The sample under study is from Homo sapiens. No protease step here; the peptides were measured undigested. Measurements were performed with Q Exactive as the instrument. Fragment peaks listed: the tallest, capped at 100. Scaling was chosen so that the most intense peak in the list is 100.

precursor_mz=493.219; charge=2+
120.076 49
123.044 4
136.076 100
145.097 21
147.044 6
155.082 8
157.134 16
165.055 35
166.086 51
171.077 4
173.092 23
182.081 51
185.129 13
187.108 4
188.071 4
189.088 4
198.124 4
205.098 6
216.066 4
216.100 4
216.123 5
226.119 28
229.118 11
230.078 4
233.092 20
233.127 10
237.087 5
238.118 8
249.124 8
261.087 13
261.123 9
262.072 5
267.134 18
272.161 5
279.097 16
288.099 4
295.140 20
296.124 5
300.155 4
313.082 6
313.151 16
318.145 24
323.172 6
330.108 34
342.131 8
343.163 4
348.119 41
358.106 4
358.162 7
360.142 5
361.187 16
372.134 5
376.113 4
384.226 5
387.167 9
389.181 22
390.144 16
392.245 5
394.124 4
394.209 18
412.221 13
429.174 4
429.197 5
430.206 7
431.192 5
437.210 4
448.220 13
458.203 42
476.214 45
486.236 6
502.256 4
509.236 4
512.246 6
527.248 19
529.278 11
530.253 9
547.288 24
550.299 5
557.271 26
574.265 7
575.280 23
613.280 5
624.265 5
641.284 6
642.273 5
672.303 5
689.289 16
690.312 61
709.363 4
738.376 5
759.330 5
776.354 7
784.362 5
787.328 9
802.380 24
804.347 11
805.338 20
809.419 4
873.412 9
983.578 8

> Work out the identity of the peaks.
y1 +Y at 182.081 | y2 +N at 296.124 | b2 +YP at 261.123 | b3 +G at 318.145 | b4 +A at 389.181 | b5 +S at 476.214 | b6 +V at 575.280 | b7 +D at 690.312 | b8 +N at 804.347 | y2-NH3 at 279.097 | y3-NH3 at 394.124 | y8-NH3 at 805.338 | b5-H2O at 458.203 | b6-H2O at 557.271 | b7-H2O at 672.303 | b8-NH3 at 787.328 | a2 at 233.127 | a4 at 361.187 | a5 at 448.220 | a6 at 547.288 | a8 at 776.354 | internal-PGA at 226.119 | internal-PGAS at 313.151 | internal-PGASV at 412.221 | internal-PGASVD at 527.248 | Y immonium at 136.076

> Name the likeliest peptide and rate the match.
YPGASVDNY
P(correct): 95%

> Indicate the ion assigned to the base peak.
m/z 136.076, ion Y immonium, the immonium ion of tyrosine.

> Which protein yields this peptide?
Putative synaptogyrin-2 like protein (A8MWL6), residues 194 to 202 (not unique: other genes encoding it, 1).

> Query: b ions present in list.
b2, b3, b4, b5, b6, b7 and b8.

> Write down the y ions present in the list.
y1 and y2.